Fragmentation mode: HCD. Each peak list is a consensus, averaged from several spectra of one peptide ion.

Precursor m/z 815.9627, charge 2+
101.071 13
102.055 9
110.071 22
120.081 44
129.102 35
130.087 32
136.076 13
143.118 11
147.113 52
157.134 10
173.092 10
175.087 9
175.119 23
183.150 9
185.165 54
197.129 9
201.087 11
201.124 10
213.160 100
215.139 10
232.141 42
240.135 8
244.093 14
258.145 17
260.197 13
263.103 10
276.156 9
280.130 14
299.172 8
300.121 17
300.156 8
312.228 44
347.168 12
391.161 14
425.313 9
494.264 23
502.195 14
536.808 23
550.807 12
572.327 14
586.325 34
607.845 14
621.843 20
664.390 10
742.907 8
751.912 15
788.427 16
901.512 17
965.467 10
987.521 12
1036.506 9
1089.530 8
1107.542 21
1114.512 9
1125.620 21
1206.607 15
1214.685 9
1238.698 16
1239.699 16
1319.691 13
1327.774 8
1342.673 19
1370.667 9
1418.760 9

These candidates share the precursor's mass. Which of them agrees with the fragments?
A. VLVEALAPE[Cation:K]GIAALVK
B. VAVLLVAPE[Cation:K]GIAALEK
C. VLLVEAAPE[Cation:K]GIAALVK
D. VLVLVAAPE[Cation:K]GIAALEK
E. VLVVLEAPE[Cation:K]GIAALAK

VLVLVAAPE[Cation:K]GIAALEK, listed as D. The b and y ion matches total 5 for A, 5 for B, 5 for C, 12 for D and 6 for E.

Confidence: 99%
Ions assigned: 102.06 imm(E), 129.10 y1-18, 130.09 y1-17, 147.11 y1, 185.17 a2, 213.16 b2, 240.14 int(AAP), 258.15 y2-18, 276.16 y2, 312.23 b3, 425.31 b4, 965.47 y9, 987.52 b10, 1036.51 y10, 1089.53 y11-18, 1107.54 y11, 1206.61 y12, 1319.69 y13, 1418.76 y14